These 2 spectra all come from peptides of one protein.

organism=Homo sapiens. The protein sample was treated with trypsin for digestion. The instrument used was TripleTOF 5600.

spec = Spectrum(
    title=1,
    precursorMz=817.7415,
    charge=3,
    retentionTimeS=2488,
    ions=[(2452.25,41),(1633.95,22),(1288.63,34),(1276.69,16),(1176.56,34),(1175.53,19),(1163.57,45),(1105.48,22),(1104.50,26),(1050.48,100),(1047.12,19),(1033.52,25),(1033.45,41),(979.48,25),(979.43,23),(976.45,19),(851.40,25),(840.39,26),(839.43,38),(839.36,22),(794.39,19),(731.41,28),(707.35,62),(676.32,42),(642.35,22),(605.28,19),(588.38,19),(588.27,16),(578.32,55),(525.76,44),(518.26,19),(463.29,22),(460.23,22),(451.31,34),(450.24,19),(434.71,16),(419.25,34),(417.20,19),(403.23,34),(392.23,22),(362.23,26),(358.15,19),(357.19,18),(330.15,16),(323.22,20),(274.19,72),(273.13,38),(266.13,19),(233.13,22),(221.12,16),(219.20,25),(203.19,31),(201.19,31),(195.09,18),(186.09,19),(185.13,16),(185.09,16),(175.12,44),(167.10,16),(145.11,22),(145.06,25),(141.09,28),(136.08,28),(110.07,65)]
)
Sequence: [iTRAQ8plex]-SADESGQALLAAGHYASDEVR, secure
Assignments:
- 1050.48: b8
- 274.19: y2
- 110.07: Imm-H
- 707.35: b4
- 578.32: b3
- 1163.57: b9
- 175.12: y1
- 676.32: y6
- 1033.45: y9
- 1288.63: y12
- 403.23: y3
- 136.08: Imm-Y
- 1104.50: y10
- 979.48: b7
- 851.40: b6
- 463.29: b2
- 605.28: y5
- 1175.53: y11
- 794.39: b5
- 518.26: y4
- 976.45: y8
- 195.09: internal-GH
- 588.27: y11++
- 1276.69: b10
- 185.13: internal-AL
- 330.15: y6-NH3++

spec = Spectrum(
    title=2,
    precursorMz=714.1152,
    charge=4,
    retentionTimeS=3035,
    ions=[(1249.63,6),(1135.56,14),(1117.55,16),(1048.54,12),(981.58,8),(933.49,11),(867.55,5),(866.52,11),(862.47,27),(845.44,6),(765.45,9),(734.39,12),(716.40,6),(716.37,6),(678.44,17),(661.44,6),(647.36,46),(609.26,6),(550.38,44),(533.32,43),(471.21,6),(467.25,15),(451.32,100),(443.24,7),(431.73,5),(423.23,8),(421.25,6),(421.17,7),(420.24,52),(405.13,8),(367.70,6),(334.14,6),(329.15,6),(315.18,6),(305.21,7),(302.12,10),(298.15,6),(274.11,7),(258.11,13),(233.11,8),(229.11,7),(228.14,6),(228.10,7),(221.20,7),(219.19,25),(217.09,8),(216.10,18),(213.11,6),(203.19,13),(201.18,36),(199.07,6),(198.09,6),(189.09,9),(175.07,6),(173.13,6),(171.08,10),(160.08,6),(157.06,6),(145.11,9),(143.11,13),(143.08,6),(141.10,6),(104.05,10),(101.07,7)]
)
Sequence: [iTRAQ8plex]-DLNSQADSLMTSSAFDTSQVK[iTRAQ8plex], secure
Assignments:
- 451.32: y1
- 420.24: b1
- 647.36: b3
- 550.38: y2
- 533.32: b2
- 862.47: b5
- 216.10: internal-SQ
- 678.44: y3
- 1117.55: b8-H2O
- 1135.56: b8
- 734.39: b4
- 1048.54: b7
- 866.52: y5
- 933.49: b6
- 104.05: Imm-M
- 189.09: internal-TS
- 305.21: tag ion
- 421.17: internal-SAFD
- 716.40: b4-H2O
- 845.44: b5-NH3

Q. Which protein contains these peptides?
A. Spectrin alpha chain, non-erythrocytic 1 (SPTAN1, Q13813).